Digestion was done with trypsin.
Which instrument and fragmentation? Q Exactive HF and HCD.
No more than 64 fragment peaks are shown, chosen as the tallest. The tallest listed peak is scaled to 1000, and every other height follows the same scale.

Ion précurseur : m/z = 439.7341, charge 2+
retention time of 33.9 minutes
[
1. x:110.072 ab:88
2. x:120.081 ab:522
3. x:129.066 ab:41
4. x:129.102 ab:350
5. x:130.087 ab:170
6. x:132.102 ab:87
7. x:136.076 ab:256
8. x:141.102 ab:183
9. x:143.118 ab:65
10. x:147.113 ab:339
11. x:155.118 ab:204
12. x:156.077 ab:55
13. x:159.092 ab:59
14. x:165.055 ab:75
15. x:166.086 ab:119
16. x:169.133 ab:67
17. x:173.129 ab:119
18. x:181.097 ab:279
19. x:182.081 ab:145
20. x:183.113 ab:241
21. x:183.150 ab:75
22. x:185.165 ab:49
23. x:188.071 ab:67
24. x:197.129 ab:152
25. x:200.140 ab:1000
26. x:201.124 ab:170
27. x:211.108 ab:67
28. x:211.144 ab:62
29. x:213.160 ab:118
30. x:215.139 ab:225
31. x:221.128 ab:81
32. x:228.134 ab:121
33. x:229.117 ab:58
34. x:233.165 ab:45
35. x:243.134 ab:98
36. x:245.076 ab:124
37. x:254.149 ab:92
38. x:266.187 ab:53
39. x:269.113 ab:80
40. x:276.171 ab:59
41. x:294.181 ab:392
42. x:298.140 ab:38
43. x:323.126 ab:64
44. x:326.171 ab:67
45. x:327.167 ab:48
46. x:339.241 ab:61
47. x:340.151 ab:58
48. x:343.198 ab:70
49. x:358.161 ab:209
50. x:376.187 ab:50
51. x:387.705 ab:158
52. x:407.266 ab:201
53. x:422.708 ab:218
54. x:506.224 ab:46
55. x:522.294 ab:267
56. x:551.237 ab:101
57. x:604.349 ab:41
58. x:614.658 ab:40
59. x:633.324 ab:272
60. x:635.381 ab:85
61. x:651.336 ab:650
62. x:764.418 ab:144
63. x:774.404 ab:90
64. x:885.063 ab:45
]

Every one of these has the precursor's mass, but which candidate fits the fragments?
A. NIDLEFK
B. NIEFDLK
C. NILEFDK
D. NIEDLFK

Option D, NIEDLFK. The matched b and y ions number 6 for A, 6 for B, 5 for C and 8 for D.

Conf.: 99%
Ions assigned:
- y1, 147.113
- y2, 294.181
- y3, 407.266
- y4, 522.294
- y5, 651.336
- y5^2, 326.171
- y6, 764.418
- b2, 228.134
- y1-H2O, 129.102
- y1-NH3, 130.087
- y2-H2O, 276.171
- y5-H2O, 633.324
- b2-NH3, 211.108
- b3-NH3, 340.151
- a2, 200.140
- int. DL-CO, 201.124
- int. IE-CO, 215.139
- int. DL, 229.117
- int. IE, 243.134
- int. ED, 245.076
- int. IED, 358.161
- int. DLF, 376.187
- Imm-F, 120.081